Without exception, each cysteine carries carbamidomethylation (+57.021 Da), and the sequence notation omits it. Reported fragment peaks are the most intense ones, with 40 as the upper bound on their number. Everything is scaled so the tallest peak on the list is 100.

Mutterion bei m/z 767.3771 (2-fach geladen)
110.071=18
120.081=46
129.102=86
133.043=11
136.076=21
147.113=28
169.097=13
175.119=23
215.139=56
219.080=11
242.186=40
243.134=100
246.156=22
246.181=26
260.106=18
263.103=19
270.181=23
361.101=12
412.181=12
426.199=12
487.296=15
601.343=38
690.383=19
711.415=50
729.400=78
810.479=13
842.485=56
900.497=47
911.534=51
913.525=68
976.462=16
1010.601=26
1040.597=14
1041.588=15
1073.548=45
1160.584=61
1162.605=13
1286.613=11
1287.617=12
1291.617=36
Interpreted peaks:
immonium C(cam): 133.043
y1: 175.119
a2: 215.139
internal-MS: 219.080
b2: 243.134
y2: 246.156
y4: 487.296
y5: 601.343
y6: 729.400
y7: 842.485
y8: 913.525
y9: 1073.548
y10: 1160.584
y11: 1291.617
Likeliest peptide: LEMSCAIQNQLAR (confident, 99%)
Monoisotopic mass: 1532.7439 Da
Mass error: -2.8 ppm
Share of listed intensity explained: 48%
Neutral mass: 1532.740 Da
Stretches of unproven order: L1-E2, Q10-L11
Probable second peptide in the scan: FDMQVTVPRPDVK, charge 2, m/z 766.40; its peaks: y1 147.113, y2 246.181, b2 263.103, y6 711.415, y7 810.479, y8 911.534, y9 1010.601, b11 1286.613

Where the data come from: Species: Homo sapiens. Sample details: run type: fraction series; strain: Hep3B; material: cells; health: hepatocellular carcinoma; method: Q Exactive, data-dependent LC-MS/MS; fraction: fraction 9. Peptides were fragmented with HCD.